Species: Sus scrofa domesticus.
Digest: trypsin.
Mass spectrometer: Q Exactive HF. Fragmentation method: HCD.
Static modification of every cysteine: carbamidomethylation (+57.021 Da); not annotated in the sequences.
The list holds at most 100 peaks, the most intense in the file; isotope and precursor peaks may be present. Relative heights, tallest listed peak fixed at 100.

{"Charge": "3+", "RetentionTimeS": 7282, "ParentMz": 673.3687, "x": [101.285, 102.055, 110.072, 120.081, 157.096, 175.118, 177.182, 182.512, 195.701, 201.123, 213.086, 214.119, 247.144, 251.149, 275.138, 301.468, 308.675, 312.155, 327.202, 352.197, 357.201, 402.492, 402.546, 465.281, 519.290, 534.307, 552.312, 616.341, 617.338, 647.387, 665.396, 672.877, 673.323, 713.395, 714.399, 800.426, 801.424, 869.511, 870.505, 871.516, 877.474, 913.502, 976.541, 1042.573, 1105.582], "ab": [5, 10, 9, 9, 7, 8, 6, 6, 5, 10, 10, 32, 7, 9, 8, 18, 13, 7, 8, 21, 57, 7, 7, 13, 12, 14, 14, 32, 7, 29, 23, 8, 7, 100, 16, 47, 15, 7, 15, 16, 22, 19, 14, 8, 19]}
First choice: TLHLSLPDVELSPPTVGSR (prob. 0.99)
Modified residues: none
Formula: C89H148N24O29
Calculated monoisotopic mass: 2017.0844 Da
Explained intensity: 76%
Bonds covered: 12 of 18
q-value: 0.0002
Measured neutral mass: 2017.084 Da
Residues the ladder does not order: T1-H3, P7-D8, T15-S18
Ion assignments: {"175.12": "y1", "519.29": "y5", "616.34": "y6", "308.68": "y6²⁺", "713.40": "y7", "357.20": "y7²⁺", "800.43": "y8", "913.50": "y9", "352.20": "b3", "465.28": "b4", "552.31": "b5", "665.40": "b6", "877.47": "b8", "976.54": "b9", "1105.58": "b10", "534.31": "b5-H2O", "647.39": "b6-H2O", "157.10": "internal VG", "201.12": "internal LS", "213.09": "internal PD", "251.15": "internal LH", "312.16": "internal PDV", "102.06": "Imm-E", "110.07": "Imm-H", "617.34": "y6 M+1", "714.40": "y7 M+1", "801.42": "y8 M+1"}